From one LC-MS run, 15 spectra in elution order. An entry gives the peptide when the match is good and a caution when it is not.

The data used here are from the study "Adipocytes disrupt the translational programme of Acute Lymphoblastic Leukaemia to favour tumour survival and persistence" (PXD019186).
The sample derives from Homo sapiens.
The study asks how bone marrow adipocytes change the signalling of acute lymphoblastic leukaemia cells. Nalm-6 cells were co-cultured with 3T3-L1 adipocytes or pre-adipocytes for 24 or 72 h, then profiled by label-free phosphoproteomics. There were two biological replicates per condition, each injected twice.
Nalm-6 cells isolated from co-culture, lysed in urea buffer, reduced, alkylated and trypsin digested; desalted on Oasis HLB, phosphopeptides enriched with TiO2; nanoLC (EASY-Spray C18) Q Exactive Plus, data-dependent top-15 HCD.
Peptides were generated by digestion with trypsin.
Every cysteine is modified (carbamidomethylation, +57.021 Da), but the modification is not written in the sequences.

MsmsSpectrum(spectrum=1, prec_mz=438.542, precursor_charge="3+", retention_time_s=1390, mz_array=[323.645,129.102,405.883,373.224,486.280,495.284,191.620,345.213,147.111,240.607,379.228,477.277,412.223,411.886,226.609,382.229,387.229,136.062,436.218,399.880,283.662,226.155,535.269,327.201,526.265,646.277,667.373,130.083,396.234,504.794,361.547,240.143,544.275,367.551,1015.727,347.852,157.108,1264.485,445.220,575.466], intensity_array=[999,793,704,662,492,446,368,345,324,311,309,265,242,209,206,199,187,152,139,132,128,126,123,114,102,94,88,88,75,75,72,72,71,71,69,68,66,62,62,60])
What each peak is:
| m/z | ion |
|---|---|
| 129.102 | y1-H2O |
| 147.111 | y1 |
| 157.108 | b2++ |
| 191.620 | b3-H3PO4++ |
| 226.155 | internal-PK |
| 240.143 | b4-H3PO4++ |
| 240.607 | b3++ |
| 323.645 | b5-H3PO4++ |
| 327.201 | y3-H2O |
| 345.213 | y3 |
| 382.229 | b3-H3PO4 |
| 405.883 | precursor-H3PO4+++ |
| 436.218 | b7-H3PO4++ |
| 535.269 | b9-H3PO4++ |
| 646.277 | b5-H3PO4 |
Proposed peptide: RRS(ph)PS(ph)PKPTK
ID confidence: firm, 99%
Explained intensity: 52%
Cleavages seen: 4 of 9
Taxon: Homo sapiens
Neutral mass: 1312.604 Da

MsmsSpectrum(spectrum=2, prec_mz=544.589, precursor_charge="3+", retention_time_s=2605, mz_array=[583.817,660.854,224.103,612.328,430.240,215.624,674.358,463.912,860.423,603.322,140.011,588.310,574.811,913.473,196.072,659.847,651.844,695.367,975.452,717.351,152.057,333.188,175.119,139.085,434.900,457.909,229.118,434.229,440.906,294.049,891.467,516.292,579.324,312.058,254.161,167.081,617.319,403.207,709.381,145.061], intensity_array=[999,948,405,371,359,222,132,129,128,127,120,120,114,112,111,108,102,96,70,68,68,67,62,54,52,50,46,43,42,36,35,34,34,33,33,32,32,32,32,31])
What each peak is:
| m/z | ion |
|---|---|
| 145.061 | b2 |
| 175.119 | y1 |
| 215.624 | y4++ |
| 229.118 | internal-VE |
| 254.161 | internal-PR |
| 294.049 | b3-H2O |
| 312.058 | b3 |
| 333.188 | y3 |
| 430.240 | y4 |
| 440.906 | y13+++ |
| 574.811 | y11-H2O++ |
| 579.324 | internal-PRPVE |
| 583.817 | y11++ |
| 588.310 | y6 |
| 603.322 | y12-H2O++ |
| 612.328 | y12++ |
| 651.844 | y13-H2O++ |
| 660.854 | y13++ |
| 695.367 | y14-H3PO4++ |
| 717.351 | y7 |
| 913.473 | y9 |
Proposed peptide: GSS(ph)PGPRPVEGTPASR
ID confidence: firm, 99%
Explained intensity: 71%
Cleavages seen: 10 of 15
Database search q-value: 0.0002
Taxon: Homo sapiens
Neutral mass: 1630.745 Da

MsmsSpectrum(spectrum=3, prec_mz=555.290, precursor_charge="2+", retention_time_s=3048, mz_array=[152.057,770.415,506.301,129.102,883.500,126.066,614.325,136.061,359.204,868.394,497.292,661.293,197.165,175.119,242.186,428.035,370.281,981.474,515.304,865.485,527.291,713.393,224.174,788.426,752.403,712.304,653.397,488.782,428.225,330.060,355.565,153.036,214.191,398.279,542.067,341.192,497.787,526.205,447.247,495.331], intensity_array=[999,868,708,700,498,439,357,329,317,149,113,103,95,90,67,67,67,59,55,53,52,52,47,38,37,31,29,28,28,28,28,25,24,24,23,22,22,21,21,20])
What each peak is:
| m/z | ion |
|---|---|
| 175.119 | y1 |
| 214.191 | a2 |
| 224.174 | b2-H2O |
| 242.186 | b2 |
| 341.192 | y3-H2O |
| 359.204 | y3 |
| 370.281 | a4 |
| 398.279 | b4 |
| 428.225 | y4-H3PO4 |
| 506.301 | precursor-H3PO4++ |
| 526.205 | y4 |
| 527.291 | y5-H3PO4 |
| 614.325 | y6-H3PO4 |
| 653.397 | b7-H3PO4 |
| 712.304 | y6 |
| 713.393 | y7-H3PO4 |
| 770.415 | y8-H3PO4 |
| 868.394 | y8 |
| 883.500 | y9-H3PO4 |
| 981.474 | y9 |
Proposed peptide: KLGVSVS(ph)PSR
ID confidence: firm, 98%
Explained intensity: 52%
Cleavages seen: 6 of 9
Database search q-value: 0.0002
Taxon: Homo sapiens
Neutral mass: 1108.565 Da

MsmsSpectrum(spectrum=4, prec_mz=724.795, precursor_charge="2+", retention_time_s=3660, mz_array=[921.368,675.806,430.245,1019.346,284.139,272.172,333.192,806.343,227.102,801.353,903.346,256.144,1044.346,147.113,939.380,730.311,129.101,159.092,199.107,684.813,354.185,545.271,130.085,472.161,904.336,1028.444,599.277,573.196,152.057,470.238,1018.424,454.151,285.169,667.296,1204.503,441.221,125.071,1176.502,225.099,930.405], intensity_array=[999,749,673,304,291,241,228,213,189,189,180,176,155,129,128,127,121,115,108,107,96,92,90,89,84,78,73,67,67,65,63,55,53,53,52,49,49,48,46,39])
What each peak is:
| m/z | ion |
|---|---|
| 129.101 | y1-H2O |
| 130.085 | y1-NH3 |
| 147.113 | y1 |
| 159.092 | imm W |
| 256.144 | internal-PW-CO |
| 284.139 | internal-PW |
| 285.169 | b2 |
| 333.192 | y2 |
| 354.185 | b3-H3PO4 |
| 430.245 | y3 |
| 441.221 | b4-H3PO4 |
| 545.271 | y4 |
| 675.806 | precursor-H3PO4++ |
| 806.343 | b7-H3PO4 |
| 921.368 | b8-H3PO4 |
| 1018.424 | b9-H3PO4 |
| 1019.346 | b8 |
| 1204.503 | b10-H3PO4 |
Proposed peptide: RQS(ph)SSYDDPWK
ID confidence: tentative, 55%
Alternative assignments: RQSS(ph)SYDDPWK (speculative, 30%); RQSSS(ph)YDDPWK (speculative, 15%)
Taxon: Homo sapiens
Neutral mass: 1447.575 Da

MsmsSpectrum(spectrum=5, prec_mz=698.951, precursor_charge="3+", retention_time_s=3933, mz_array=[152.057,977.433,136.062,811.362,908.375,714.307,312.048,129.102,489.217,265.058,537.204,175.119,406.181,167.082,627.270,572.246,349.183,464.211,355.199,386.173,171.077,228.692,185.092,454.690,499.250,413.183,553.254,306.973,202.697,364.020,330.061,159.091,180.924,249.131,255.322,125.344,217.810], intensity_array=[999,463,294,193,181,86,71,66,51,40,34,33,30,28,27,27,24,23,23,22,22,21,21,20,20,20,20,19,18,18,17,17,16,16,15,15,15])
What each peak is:
| m/z | ion |
|---|---|
| 159.091 | imm W |
| 175.119 | y1 |
| 349.183 | y3 |
| 386.173 | b5-H2O |
| 406.181 | y7++ |
| 464.211 | y4 |
| 489.217 | y9-H3PO4++ |
| 553.254 | y10-H3PO4++ |
| 572.246 | b6-H2O |
| 627.270 | y5 |
| 714.307 | y6 |
| 811.362 | y7 |
| 977.433 | y9-H3PO4 |
Proposed peptide: GGTTSWGTSGQPS(ph)PSYDSSR
ID confidence: good, 90%
Explained intensity: 34%
Cleavages seen: 6 of 19
Taxon: Homo sapiens
Neutral mass: 2093.831 Da

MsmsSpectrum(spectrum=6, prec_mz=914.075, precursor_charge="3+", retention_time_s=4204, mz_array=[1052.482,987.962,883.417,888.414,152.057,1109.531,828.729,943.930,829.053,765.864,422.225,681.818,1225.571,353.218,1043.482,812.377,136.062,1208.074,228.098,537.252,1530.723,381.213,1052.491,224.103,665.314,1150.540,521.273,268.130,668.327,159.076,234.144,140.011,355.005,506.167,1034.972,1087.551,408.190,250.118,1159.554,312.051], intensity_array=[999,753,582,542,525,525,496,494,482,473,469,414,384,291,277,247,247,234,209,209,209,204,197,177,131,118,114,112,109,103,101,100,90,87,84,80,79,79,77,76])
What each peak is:
| m/z | ion |
|---|---|
| 159.076 | b2 |
| 228.098 | b3-H3PO4 |
| 234.144 | y2 |
| 422.225 | y4 |
| 506.167 | b5-H2O |
| 537.252 | y5 |
| 665.314 | y6 |
| 668.327 | b7-H3PO4 |
| 681.818 | y12++ |
| 765.864 | y14++ |
| 812.377 | y7 |
| 883.417 | y8 |
| 888.414 | y17++ |
| 943.930 | y18-NH3++ |
| 987.962 | y19++ |
| 1043.482 | y20-H2O++ |
| 1052.482 | y20++ |
| 1150.540 | y22-H2O++ |
| 1159.554 | y22++ |
| 1208.074 | y23++ |
| 1225.571 | y11 |
| 1530.723 | y14 |
Proposed peptide: SAS(ph)PTIEAQGTSPAHDNIAFQDSTSK
ID confidence: good, 90%
Alternative assignments: S(ph)ASPTIEAQGTSPAHDNIAFQDSTSK (speculative, 10%)
Explained intensity: 65%
Cleavages seen: 15 of 25
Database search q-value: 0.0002
Taxon: Homo sapiens
Neutral mass: 2739.203 Da

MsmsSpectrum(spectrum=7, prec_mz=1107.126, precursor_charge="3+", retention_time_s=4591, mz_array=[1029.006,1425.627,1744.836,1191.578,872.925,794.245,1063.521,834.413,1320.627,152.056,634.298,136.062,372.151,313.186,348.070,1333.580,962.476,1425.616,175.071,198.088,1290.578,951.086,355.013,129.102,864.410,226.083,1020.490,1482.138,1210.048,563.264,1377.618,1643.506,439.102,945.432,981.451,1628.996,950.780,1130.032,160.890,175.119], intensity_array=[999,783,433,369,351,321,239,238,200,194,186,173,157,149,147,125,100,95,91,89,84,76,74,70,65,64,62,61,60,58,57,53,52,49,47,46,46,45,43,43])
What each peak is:
| m/z | ion |
|---|---|
| 175.071 | b2 |
| 175.119 | y1 |
| 313.186 | internal-PSK |
| 372.151 | b4-H3PO4 |
| 563.264 | y4 |
| 634.298 | y5 |
| 834.413 | y7 |
| 864.410 | y17-NH3++ |
| 872.925 | y17++ |
| 962.476 | y8 |
| 1020.490 | y20-NH3++ |
| 1029.006 | y20++ |
| 1063.521 | y9 |
| 1130.032 | y22++ |
| 1191.578 | y11 |
| 1210.048 | y23++ |
| 1320.627 | y12 |
| 1333.580 | y25++ |
| 1425.627 | y27++ |
| 1744.836 | y17 |
Proposed peptide: SSS(ph)QPSSCCSDPSKPGGNVEGATQSLAEQMR
ID confidence: fair, 65%
Alternative assignments: SS(ph)SQPSSCCSDPSKPGGNVEGATQSLAEQMR (speculative, 15%); S(ph)SSQPSSCCSDPSKPGGNVEGATQSLAEQMR (speculative, 15%)
Taxon: Homo sapiens
Neutral mass: 3318.356 Da

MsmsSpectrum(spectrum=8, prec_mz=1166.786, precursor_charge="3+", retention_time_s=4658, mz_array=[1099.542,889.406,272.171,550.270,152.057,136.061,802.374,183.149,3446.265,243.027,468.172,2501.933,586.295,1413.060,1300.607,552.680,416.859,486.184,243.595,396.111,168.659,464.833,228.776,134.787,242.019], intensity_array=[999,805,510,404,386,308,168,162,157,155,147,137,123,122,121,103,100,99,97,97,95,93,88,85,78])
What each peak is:
| m/z | ion |
|---|---|
| 272.171 | y2 |
| 486.184 | b5-H3PO4 |
| 550.270 | y10++ |
| 586.295 | y5 |
| 802.374 | y7 |
| 889.406 | y8 |
| 1099.542 | y10 |
| 1300.607 | y13 |
Proposed peptide: ESES(ph)ALMEDRDESEVS(ph)DEGGSPISSEGQEPR
ID confidence: speculative, 15%
Alternative assignments: ESES(ph)ALMEDRDES(ph)EVSDEGGSPISSEGQEPR (speculative, 10%); ES(ph)ESALMEDRDESEVS(ph)DEGGSPISSEGQEPR (speculative, 10%); ES(ph)ESALMEDRDES(ph)EVSDEGGSPISSEGQEPR (speculative, 10%); another sequence or form (tentative, 55%)
Neutral mass: 3497.336 Da

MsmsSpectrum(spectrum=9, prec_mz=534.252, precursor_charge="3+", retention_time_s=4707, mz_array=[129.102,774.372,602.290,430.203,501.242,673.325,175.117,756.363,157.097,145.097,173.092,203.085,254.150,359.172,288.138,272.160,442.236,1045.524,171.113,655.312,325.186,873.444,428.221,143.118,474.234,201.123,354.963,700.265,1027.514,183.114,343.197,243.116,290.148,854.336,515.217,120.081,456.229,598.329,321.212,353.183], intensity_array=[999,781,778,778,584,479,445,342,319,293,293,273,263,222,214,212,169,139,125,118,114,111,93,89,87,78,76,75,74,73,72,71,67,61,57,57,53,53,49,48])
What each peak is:
| m/z | ion |
|---|---|
| 129.102 | a2 |
| 143.118 | internal-AV-CO |
| 145.097 | internal-TA-CO |
| 157.097 | b2 |
| 171.113 | internal-AV |
| 173.092 | internal-TA |
| 175.117 | y1 |
| 183.114 | internal-VT-H2O |
| 201.123 | internal-VT |
| 203.085 | internal-MA |
| 254.150 | internal-AVT-H2O |
| 272.160 | internal-AVT |
| 288.138 | b3 |
| 290.148 | y2 |
| 343.197 | internal-AVTA |
| 359.172 | b4 |
| 430.203 | y4-H3PO4 |
| 501.242 | y5-H3PO4 |
| 602.290 | y6-H3PO4 |
| 673.325 | y7-H3PO4 |
| 700.265 | y6 |
| 774.372 | y8-H3PO4 |
| 854.336 | y8-H2O |
| 873.444 | y9-H3PO4 |
| 1045.524 | y11-H3PO4 |
Proposed peptide: GVMAVTAVTATAAS(ph)DR
ID confidence: firm, 99%
Explained intensity: 84%
Cleavages seen: 6 of 15
Taxon: Homo sapiens
Neutral mass: 1599.734 Da

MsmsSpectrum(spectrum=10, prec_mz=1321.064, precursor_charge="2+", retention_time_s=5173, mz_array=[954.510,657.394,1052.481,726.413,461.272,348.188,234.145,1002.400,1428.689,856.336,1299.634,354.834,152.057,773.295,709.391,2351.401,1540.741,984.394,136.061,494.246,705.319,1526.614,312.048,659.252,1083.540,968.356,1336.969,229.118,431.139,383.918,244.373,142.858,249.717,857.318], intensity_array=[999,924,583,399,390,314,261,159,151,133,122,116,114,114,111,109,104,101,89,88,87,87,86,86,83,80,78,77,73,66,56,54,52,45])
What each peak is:
| m/z | ion |
|---|---|
| 229.118 | b2 |
| 234.145 | y2 |
| 348.188 | y3 |
| 431.139 | internal-EDGE |
| 461.272 | y4 |
| 657.394 | y6 |
| 659.252 | b6 |
| 726.413 | y7-H3PO4 |
| 773.295 | b7 |
| 856.336 | b8-H2O |
| 857.318 | b8-NH3 |
| 954.510 | y9-H3PO4 |
| 984.394 | b9-H2O |
| 1002.400 | b9 |
| 1052.481 | y9 |
| 1083.540 | y10-H3PO4 |
| 1299.634 | y12-H3PO4 |
Proposed peptide: IDEDGENTQIEDTEPMS(ph)PVLNSK
ID confidence: firm, 99%
Explained intensity: 76%
Cleavages seen: 9 of 22
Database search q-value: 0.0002
Taxon: Homo sapiens
Neutral mass: 2640.113 Da

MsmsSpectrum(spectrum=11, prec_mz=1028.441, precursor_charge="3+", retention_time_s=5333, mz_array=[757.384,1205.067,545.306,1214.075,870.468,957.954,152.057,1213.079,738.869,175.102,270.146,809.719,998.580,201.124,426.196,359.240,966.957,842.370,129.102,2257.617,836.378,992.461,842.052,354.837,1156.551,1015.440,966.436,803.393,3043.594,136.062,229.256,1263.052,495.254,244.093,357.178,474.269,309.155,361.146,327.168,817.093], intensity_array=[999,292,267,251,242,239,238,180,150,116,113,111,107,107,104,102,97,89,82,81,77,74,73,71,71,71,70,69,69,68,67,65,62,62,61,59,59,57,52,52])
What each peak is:
| m/z | ion |
|---|---|
| 201.124 | b2 |
| 270.146 | b3-H2O |
| 327.168 | internal-PGAT |
| 357.178 | b4-H2O |
| 359.240 | y3 |
| 474.269 | y4 |
| 545.306 | y5 |
| 738.869 | y13++ |
| 757.384 | y7 |
| 870.468 | y8 |
| 1015.440 | y18++ |
Proposed peptide: LSSSSPGATVS(ph)PSS(ph)SDAEYDKLPDADLAR
ID confidence: speculative, 10%
Alternative assignments: LSSSSPGATVS(ph)PS(ph)SSDAEYDKLPDADLAR (speculative, 10%); LSSSSPGATVS(ph)PSSS(ph)DAEYDKLPDADLAR (speculative, 10%); LSSSS(ph)PGATVSPSS(ph)SDAEYDKLPDADLAR (speculative, 10%); another sequence or form (tentative, 60%)
Neutral mass: 3082.301 Da

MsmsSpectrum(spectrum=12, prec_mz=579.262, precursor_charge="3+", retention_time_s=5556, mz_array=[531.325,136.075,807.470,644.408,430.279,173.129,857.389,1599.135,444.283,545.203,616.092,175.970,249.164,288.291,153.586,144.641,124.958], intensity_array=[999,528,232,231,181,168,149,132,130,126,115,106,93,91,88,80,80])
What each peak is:
| m/z | ion |
|---|---|
| 136.075 | imm Y |
| 430.279 | y4 |
| 531.325 | y5 |
| 545.203 | b6-H3PO4 |
| 644.408 | y6 |
| 807.470 | y7 |
Proposed peptide: AS(ph)GEM(ox)ASAQYITAALR
ID confidence: fair, 75%
Alternative assignments: ASGEM(ox)AS(ph)AQYITAALR (speculative, 15%)
Taxon: Homo sapiens
Neutral mass: 1734.764 Da

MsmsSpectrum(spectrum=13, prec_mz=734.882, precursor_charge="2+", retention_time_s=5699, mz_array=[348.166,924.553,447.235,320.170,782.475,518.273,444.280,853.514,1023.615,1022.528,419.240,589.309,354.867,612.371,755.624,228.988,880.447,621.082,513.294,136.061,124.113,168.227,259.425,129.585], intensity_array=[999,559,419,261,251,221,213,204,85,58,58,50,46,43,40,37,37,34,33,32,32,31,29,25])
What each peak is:
| m/z | ion |
|---|---|
| 447.235 | y4 |
| 589.309 | b5 |
| 880.447 | y8 |
| 1022.528 | b9 |
Proposed peptide: AKM(ox)ELSKAFSGQR
ID confidence: tentative, 60%
Alternative assignments: another sequence or form (tentative, 40%)
Neutral mass: 1467.749 Da

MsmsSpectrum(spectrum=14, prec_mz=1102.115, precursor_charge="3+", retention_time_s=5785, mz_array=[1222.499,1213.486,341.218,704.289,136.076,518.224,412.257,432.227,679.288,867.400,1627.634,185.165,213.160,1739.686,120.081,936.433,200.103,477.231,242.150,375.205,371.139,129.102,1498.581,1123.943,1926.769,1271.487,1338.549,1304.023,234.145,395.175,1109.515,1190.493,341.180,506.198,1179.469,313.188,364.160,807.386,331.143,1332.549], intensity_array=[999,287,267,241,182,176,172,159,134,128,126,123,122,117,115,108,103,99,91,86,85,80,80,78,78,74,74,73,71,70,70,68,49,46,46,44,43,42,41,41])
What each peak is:
| m/z | ion |
|---|---|
| 120.081 | imm F |
| 129.102 | y1-H2O |
| 136.076 | imm Y |
| 185.165 | a2 |
| 200.103 | internal-QA |
| 213.160 | b2 |
| 234.145 | y2 |
| 242.150 | internal-LQ |
| 313.188 | internal-LQA |
| 331.143 | y6-H2O++ |
| 341.218 | b3 |
| 412.257 | b4 |
| 477.231 | y4 |
| 518.224 | internal-PTGFD |
| 679.288 | y6 |
| 807.386 | y7 |
| 936.433 | y8 |
| 1222.499 | y22-H3PO4++ |
| 1271.487 | y22++ |
| 1304.023 | y23-H3PO4++ |
| 1332.549 | y24-H3PO4++ |
| 1338.549 | y12-H3PO4 |
| 1498.581 | y13-H3PO4 |
| 1627.634 | y14-H3PO4 |
| 1926.769 | y17-H3PO4 |
Proposed peptide: VLQAMGYPTGFDADIECMS(ph)SDEKSDNESK
ID confidence: tentative, 60%
Alternative assignments: VLQAMGYPTGFDADIECMSS(ph)DEKSDNESK (tentative, 40%)
Taxon: Homo sapiens
Neutral mass: 3303.323 Da

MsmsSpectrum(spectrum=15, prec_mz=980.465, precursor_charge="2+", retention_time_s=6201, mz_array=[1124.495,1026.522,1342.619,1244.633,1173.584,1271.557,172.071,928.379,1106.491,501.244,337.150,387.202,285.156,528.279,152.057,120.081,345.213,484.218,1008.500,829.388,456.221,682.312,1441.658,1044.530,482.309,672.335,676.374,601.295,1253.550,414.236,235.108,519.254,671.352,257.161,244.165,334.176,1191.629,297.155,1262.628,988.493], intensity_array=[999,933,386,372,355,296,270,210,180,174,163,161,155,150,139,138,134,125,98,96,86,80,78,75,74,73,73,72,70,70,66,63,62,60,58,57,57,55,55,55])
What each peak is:
| m/z | ion |
|---|---|
| 120.081 | imm F |
| 172.071 | b2 |
| 235.108 | internal-SF |
| 257.161 | a3 |
| 285.156 | b3 |
| 334.176 | internal-SFV |
| 345.213 | y3 |
| 414.236 | y4-H3PO4 |
| 501.244 | b5-H2O |
| 519.254 | b5 |
| 528.279 | y5-H3PO4 |
| 601.295 | b6-NH3 |
| 671.352 | b7-H2O |
| 672.335 | b7-NH3 |
| 829.388 | y15-H2O++ |
| 928.379 | y8 |
| 1026.522 | y10-H3PO4 |
| 1106.491 | y10-H2O |
| 1124.495 | y10 |
| 1173.584 | y11-H3PO4 |
| 1244.633 | y12-H3PO4 |
| 1253.550 | y11-H2O |
| 1271.557 | y11 |
| 1342.619 | y12 |
| 1441.658 | y13 |
Proposed peptide: GNISFVAFPVSNTNS(ph)PTK
ID confidence: firm, 98%
Explained intensity: 80%
Cleavages seen: 8 of 17
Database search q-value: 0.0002
Taxon: Homo sapiens
Neutral mass: 1958.915 Da